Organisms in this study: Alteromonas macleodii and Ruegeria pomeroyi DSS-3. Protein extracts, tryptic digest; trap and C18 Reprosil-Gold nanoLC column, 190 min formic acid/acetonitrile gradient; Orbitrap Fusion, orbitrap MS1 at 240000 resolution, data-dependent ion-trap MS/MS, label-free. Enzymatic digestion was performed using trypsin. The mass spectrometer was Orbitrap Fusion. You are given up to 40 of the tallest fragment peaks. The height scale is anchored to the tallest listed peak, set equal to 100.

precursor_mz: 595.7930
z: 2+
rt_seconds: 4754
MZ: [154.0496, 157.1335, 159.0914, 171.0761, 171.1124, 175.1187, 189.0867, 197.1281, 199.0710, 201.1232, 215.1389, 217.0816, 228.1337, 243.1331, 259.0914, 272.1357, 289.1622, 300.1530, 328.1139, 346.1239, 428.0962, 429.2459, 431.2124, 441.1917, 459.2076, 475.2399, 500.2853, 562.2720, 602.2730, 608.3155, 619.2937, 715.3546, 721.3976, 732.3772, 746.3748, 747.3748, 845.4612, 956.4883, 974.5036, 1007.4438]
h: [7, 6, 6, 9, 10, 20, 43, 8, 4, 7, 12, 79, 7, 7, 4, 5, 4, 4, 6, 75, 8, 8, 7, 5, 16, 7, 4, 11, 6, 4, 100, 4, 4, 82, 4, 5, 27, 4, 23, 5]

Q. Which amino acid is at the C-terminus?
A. R, that is, arginine.

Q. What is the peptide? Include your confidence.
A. SEEIIGSWNR 0.99

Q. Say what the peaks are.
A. 175.12 [y1 +R], 289.16 [y2 +N], 475.24 [y3 +W], 562.27 [y4 +S], 619.29 [y5 +G], 732.38 [y6 +I], 845.46 [y7 +I], 974.50 [y8 +E], 217.08 [b2 +SE], 346.12 [b3 +E], 459.21 [b4 +I], 272.14 [y2-17], 602.27 [y5-17], 715.35 [y6-17], 956.49 [y8-18], 199.07 [b2-18], 328.11 [b3-18], 189.09 [a2], 431.21 [a4], 171.11 [int(IG)], 215.14 [int(EI-28)], 243.13 [int(EI)], 259.09 [int(EE)], 159.09 [imm. W]

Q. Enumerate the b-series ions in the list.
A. b2, b3 and b4.

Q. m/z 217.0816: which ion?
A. At m/z 217.0816: b2, corresponding to the first 2 residues (SE), charge 1+.